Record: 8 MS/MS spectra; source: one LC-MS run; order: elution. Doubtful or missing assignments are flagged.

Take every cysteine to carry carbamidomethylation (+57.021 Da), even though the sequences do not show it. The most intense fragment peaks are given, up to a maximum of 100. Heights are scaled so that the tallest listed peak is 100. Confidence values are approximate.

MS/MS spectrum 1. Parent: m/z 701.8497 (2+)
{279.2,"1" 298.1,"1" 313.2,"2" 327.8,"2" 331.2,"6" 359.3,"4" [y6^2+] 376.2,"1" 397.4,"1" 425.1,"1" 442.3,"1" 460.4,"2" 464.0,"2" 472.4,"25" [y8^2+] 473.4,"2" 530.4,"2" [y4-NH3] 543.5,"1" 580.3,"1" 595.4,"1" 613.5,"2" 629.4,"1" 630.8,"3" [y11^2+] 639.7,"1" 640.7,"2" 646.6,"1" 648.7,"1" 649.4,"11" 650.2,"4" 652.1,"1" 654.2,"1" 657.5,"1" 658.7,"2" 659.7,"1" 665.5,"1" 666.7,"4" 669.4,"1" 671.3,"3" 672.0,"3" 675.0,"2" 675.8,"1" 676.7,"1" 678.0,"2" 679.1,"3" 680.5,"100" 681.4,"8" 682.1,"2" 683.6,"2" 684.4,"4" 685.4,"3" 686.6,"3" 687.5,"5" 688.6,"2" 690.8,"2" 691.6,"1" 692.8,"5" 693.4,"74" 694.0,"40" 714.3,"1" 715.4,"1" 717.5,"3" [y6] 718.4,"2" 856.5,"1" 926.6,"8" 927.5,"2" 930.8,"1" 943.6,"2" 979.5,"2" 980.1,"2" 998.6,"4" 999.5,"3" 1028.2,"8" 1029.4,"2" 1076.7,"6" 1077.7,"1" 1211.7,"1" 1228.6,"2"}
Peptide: (carb)-VTSEPEAVSERR (very likely)
Error: +0.0 ppm | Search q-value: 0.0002 | Protein match: Microtubule-associated protein 2 (Map2, P20357) | Taxon: Mus musculus | Neutral mass: 1401.685 Da | Residues whose order the peaks leave open: T2-E4, P5-E6, A7-R12

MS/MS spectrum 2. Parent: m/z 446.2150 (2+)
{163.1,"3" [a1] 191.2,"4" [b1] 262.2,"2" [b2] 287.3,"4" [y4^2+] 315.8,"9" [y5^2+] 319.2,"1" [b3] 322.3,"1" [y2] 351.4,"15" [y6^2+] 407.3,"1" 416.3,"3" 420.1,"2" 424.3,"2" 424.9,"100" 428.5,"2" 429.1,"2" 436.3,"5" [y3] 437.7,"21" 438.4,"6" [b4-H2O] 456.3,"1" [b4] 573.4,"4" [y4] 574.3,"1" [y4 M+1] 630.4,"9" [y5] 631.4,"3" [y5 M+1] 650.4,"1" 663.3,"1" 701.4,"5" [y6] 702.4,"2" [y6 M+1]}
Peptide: (carb)-FAGHNFR (very likely)
Error: +0.8 ppm | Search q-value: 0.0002 | Protein match: Gamma-enolase (Eno2, P17183) | Taxon: Mus musculus | Neutral mass: 890.415 Da | Residues whose order the peaks leave open: F6-R7

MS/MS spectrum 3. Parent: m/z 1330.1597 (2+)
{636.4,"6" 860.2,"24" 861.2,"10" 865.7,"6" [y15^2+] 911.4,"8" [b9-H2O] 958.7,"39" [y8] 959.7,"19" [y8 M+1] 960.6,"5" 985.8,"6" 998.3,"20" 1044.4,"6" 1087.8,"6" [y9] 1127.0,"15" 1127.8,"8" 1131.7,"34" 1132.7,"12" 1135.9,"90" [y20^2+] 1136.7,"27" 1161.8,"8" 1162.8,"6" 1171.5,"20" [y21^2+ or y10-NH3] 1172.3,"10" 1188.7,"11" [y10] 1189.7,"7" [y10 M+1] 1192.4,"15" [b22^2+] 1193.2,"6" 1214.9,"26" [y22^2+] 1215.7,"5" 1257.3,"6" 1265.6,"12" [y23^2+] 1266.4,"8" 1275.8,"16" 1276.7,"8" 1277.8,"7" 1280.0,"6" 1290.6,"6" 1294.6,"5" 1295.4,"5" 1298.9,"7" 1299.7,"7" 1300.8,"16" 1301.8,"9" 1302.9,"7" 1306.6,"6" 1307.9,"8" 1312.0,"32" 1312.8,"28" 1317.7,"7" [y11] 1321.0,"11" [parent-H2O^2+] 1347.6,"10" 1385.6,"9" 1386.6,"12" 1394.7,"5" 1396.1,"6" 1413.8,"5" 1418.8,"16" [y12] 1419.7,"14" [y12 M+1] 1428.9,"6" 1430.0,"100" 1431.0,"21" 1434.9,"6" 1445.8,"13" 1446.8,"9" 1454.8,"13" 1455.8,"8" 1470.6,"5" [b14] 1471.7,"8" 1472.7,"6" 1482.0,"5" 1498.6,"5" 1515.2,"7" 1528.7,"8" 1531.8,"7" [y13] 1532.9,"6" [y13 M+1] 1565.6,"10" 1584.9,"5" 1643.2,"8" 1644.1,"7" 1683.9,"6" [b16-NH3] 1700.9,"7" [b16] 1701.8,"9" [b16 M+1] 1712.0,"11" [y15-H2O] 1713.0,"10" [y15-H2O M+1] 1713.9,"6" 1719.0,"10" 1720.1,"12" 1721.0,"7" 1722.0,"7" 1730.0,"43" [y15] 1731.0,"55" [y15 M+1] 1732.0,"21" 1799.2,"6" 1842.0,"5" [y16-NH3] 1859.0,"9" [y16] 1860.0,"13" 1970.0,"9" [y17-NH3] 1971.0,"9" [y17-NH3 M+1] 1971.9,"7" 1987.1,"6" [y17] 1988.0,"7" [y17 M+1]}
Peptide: ETSAPSVQEPTLTETEPQTKLDEK at M+1 (very likely); ETSAPSVQ(deam)EPTLTETEPQTKLDEK (long shot)
The extra dalton could be deamidation or an isotope peak.
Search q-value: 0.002 | Protein match: Microtubule-associated protein 2 (Map2, P20357) | Taxon: Mus musculus | Neutral mass: 2658.305 Da (M+1 peak) | Residues whose order the peaks leave open: S3-A4, P5-V7, P10-T11, P17-D22, E23-K24

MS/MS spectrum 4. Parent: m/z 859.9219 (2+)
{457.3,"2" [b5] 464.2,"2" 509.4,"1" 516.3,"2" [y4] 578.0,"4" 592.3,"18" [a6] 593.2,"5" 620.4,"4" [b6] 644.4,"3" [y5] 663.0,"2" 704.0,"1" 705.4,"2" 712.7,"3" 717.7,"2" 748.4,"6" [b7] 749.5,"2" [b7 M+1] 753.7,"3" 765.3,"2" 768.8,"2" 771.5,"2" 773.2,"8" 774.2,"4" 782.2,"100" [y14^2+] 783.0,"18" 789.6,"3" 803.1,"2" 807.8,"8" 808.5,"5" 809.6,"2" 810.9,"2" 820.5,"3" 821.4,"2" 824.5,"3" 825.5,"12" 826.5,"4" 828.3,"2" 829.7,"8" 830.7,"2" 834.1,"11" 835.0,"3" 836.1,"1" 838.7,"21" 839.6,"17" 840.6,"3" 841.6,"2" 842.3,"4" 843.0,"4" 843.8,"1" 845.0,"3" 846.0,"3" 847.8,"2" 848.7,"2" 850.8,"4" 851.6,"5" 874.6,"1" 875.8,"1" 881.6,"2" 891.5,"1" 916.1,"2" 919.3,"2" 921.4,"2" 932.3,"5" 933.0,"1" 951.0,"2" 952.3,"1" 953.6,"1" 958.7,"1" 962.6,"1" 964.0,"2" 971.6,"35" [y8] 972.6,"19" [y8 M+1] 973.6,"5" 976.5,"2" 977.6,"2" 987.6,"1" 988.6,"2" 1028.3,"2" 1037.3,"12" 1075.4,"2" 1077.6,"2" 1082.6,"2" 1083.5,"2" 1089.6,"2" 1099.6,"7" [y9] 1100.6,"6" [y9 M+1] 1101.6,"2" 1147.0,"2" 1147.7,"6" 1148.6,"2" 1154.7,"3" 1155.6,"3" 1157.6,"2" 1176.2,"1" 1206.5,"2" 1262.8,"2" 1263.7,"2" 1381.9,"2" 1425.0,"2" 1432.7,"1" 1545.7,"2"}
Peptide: (carb)-IGAGDYQPTEQDILR (very likely)
Error: +1.2 ppm | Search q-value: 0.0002 | Protein match: Guanine nucleotide-binding protein G(o) subunit alpha (Gnao1, P18872) | Taxon: Mus musculus | Neutral mass: 1717.829 Da | Residues whose order the peaks leave open: G2-D5, P8-E10, D12-R15

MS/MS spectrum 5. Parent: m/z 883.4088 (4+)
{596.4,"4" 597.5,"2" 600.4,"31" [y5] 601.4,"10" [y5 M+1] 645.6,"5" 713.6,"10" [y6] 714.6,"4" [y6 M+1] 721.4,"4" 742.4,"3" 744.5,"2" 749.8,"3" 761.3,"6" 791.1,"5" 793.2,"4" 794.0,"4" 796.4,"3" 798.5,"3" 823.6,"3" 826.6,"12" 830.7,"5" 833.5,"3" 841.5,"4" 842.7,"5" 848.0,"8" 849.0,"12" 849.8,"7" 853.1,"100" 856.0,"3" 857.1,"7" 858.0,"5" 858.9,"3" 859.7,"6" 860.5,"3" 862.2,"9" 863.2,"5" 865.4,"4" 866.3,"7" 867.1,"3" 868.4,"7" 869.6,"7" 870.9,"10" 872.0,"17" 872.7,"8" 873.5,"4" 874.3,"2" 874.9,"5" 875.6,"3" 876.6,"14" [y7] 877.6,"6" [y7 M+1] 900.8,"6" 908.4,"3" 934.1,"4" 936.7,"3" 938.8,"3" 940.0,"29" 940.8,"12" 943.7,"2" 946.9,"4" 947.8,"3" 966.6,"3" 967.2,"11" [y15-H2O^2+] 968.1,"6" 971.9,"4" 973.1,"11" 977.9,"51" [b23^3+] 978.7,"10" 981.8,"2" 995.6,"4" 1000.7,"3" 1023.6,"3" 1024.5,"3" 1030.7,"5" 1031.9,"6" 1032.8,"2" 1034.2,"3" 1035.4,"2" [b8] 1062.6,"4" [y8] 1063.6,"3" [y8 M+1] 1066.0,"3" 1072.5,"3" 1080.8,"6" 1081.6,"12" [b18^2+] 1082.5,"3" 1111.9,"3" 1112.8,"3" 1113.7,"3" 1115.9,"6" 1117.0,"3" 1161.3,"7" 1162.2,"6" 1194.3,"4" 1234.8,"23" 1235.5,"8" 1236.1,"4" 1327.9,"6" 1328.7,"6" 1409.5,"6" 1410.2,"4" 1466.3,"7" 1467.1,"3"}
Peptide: NREEFEMVFDGEPEHTN(deam)VCFWYIPQSLR (toss-up); NREEFEMVFDGEPEHTNVCFWYIPQSLR at M+1 (long shot); N(deam)REEFEMVFDGEPEHTNVCFWYIPQSLR (long shot)
The extra dalton could be deamidation or an isotope peak.
Protein match: Glutamate decarboxylase 1 (Gad1, P48318) | Taxon: Mus musculus | Neutral mass: 3529.606 Da

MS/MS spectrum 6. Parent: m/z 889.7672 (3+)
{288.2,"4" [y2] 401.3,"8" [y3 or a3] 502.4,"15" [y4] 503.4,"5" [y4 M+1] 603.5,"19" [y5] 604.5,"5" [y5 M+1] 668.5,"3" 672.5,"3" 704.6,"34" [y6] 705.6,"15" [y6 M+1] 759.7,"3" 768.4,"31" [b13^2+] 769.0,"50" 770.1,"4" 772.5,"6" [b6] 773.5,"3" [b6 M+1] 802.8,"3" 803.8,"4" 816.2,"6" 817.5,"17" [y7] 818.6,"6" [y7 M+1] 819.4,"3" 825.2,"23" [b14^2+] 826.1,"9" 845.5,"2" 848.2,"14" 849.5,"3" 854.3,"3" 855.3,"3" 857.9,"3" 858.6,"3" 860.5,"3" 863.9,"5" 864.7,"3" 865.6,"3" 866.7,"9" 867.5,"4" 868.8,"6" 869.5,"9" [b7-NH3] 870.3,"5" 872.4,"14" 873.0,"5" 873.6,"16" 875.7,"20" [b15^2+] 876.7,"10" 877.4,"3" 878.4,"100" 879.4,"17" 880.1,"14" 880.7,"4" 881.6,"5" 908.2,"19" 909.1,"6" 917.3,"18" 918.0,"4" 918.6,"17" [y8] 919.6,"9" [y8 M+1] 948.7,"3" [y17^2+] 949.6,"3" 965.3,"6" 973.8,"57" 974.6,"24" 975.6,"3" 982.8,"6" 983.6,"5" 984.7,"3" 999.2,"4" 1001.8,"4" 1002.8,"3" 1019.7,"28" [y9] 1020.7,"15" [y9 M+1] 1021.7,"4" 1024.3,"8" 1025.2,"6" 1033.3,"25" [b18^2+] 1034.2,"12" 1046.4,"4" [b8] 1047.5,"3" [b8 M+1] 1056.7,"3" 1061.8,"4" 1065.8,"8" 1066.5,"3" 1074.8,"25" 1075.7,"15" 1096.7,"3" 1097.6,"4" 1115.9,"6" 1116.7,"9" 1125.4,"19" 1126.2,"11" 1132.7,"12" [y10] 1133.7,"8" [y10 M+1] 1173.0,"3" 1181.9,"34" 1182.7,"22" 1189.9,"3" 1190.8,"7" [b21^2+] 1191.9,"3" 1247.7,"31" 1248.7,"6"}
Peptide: (carb)-TFHETLNCCGSNALTTLTTTILR (likely)
Neutral mass: 2666.280 Da

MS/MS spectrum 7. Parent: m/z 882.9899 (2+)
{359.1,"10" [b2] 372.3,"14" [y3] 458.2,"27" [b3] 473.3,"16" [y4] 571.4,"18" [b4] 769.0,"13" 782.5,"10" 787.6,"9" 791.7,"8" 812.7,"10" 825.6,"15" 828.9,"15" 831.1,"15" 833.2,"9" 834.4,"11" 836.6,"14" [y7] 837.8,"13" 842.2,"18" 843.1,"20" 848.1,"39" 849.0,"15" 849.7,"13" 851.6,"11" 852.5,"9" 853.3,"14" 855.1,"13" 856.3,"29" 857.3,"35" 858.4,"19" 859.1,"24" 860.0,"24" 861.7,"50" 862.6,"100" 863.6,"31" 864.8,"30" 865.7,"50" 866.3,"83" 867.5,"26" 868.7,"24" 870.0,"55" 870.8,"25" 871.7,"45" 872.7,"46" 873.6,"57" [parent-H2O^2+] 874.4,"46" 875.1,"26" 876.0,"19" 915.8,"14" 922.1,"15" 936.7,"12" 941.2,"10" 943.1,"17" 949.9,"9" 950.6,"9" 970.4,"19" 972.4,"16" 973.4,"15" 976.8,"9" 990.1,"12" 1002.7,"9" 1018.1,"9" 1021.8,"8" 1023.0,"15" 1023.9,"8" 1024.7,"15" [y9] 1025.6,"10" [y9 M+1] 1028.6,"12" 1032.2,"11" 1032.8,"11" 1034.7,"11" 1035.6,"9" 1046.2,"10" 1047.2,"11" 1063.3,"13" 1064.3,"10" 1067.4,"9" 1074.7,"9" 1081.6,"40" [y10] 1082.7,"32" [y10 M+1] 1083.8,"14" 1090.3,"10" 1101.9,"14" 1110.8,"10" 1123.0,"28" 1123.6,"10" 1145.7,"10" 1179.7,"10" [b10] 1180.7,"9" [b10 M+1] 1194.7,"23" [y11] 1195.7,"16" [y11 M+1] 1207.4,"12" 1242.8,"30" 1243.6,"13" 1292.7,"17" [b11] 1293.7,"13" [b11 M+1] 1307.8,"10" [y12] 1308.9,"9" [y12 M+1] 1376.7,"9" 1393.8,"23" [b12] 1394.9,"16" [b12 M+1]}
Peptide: (carb)-WEVLIGSTHILTPQK (toss-up)
Neutral mass: 1763.965 Da

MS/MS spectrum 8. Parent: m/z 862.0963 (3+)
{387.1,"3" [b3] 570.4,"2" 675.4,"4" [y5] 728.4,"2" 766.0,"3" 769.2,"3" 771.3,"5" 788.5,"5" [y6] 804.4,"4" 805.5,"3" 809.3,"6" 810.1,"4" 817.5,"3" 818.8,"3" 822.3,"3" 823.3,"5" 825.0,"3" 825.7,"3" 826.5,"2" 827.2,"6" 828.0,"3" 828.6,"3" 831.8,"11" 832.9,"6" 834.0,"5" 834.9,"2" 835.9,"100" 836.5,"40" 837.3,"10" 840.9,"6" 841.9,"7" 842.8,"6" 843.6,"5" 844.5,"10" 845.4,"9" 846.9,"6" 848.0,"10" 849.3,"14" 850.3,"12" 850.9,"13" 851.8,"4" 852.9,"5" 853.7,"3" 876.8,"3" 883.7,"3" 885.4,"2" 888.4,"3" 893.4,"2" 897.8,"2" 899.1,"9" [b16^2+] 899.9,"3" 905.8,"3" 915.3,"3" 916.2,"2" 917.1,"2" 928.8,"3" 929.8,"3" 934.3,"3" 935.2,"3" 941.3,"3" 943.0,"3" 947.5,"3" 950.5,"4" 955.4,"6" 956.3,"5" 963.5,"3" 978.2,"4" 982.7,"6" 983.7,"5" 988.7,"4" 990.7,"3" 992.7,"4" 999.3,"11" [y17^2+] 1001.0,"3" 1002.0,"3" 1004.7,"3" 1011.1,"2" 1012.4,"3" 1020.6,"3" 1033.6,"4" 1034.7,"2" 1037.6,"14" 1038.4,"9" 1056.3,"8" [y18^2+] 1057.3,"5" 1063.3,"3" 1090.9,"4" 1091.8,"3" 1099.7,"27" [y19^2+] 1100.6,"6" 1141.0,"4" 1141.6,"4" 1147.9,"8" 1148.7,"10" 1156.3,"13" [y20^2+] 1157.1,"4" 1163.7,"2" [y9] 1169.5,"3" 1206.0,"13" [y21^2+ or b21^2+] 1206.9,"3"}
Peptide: (carb)-MVISNPAATHQDIDFLIEEIER (very likely)
Error: +1.2 ppm | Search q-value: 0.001 | Protein match: Glutamate decarboxylase 2 (Gad2, P48320) | Taxon: Mus musculus | Neutral mass: 2583.267 Da | Residues whose order the peaks leave open: M1-V2, P6-I13, D14-L16, E18-R22

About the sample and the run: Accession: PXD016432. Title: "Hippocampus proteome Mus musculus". Taxon: Mus musculus. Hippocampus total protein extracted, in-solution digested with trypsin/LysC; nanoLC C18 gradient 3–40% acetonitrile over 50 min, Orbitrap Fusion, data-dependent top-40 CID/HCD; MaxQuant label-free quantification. Protein cleavage by trypsin. Run on Orbitrap Fusion ETD, fragmented with CID. Low-resolution MS/MS; allow 0.5 m/z on fragment masses.